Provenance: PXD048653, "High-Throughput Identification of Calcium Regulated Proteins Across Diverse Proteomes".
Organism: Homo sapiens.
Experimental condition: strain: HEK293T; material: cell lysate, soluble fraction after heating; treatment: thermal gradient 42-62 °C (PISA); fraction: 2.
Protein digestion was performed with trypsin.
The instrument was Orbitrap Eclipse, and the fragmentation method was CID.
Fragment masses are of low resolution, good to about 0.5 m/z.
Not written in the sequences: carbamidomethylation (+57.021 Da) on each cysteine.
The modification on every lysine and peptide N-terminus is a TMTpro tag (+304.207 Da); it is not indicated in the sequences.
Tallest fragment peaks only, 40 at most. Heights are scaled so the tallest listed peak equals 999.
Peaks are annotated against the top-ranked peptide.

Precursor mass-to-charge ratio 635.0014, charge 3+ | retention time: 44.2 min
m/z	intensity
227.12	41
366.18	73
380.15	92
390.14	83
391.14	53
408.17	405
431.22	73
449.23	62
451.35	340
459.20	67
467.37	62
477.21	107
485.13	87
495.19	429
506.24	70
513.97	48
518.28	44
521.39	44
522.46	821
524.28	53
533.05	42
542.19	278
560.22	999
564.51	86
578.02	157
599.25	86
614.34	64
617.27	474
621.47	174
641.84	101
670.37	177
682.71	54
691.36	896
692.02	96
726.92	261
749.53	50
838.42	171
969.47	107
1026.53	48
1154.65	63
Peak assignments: {"y1 +K": 451.35, "y2 +A": 522.46, "y3 +V": 621.47, "y4 +Q": 749.53, "y8^2": 599.25, "b5": 838.42, "b6 +M": 969.47, "b6^2": 485.13, "b7 +G": 1026.53, "b7^2": 513.97, "b8 +Q": 1154.65, "b8^2": 578.02, "b9^2 +Q": 641.84, "b10^2 +V": 691.36}
Peptide: EGDTMMGQQVAK (prob. 99%)
Elemental formula: C67[13C]14H137N17[15N]4O26S2 | Theoretical neutral mass: 1901.9836 Da | Error: -0.7 ppm | Matched intensity: 42% | Bonds covered: 8 of 11 | Source protein: Prostaglandin reductase 1 (PTGR1, Q14914) | Stretches of unproven order: E1-T4